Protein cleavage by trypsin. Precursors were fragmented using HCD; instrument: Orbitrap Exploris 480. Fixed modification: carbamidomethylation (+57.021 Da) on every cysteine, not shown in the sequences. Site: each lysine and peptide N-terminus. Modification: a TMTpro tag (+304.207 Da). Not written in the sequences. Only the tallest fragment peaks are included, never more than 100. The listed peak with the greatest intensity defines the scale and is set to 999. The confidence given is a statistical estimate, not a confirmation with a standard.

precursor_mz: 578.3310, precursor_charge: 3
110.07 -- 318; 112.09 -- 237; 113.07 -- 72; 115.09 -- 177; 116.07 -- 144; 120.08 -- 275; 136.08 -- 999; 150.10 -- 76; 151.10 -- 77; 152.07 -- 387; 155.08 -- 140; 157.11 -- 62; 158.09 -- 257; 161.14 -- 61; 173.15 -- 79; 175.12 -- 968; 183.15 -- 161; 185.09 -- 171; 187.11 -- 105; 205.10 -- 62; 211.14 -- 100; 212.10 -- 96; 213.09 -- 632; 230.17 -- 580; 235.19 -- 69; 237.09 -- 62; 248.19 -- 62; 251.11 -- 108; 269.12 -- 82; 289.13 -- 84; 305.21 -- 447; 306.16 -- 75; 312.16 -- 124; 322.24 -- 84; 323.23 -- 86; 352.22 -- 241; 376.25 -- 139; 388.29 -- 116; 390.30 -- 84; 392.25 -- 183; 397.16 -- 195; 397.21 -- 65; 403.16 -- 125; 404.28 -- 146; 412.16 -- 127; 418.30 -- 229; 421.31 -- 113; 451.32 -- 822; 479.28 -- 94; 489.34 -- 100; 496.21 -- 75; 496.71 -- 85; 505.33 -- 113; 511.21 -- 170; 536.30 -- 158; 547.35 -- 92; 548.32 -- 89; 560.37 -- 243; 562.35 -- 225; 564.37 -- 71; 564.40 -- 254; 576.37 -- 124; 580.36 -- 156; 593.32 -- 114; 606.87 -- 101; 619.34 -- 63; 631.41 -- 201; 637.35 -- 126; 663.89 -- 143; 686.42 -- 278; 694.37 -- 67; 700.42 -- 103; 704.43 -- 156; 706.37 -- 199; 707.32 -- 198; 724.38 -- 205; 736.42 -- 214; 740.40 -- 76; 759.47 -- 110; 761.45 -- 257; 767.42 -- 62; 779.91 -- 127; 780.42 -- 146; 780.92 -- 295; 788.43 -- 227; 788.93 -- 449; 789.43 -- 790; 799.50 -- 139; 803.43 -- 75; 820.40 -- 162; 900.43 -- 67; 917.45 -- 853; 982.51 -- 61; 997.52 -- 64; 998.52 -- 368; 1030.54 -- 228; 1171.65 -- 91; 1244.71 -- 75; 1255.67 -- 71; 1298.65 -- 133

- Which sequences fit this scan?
  IERLPLEGNTMR
Est. probability: 0.99
Could also be: n/a

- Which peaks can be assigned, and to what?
  - y1, 175.12
- y8, 917.45
- cleaved tag, 305.21
- b3-NH3, 686.42
- y1-NH3, 158.09
- b3(2+), 352.22
- Imm-R-NH3, 112.09
- b1, 418.30
- y9, 1030.54
- y6, 707.32
- y7, 820.40
- b9(2+), 663.89
- b4-NH3, 799.50
- y11-NH3, 1298.65
- b8(2+), 606.87
- b2, 547.35
- y2-NH3, 289.13
- a1, 390.30
- y2, 306.16
- y8-NH3, 900.43
- int. PLEG, 397.21
- y1-H2O, 157.11

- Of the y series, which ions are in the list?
  y1, y2, y6, y7, y8 and y9.

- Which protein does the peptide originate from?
  Nidogen-1 (NID1, P14543), residues 954 to 965.

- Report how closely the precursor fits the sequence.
  Calculated m/z: 578.3282; error: +4.9 ppm.

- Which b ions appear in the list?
  b1, b2, b3, b8 and b9.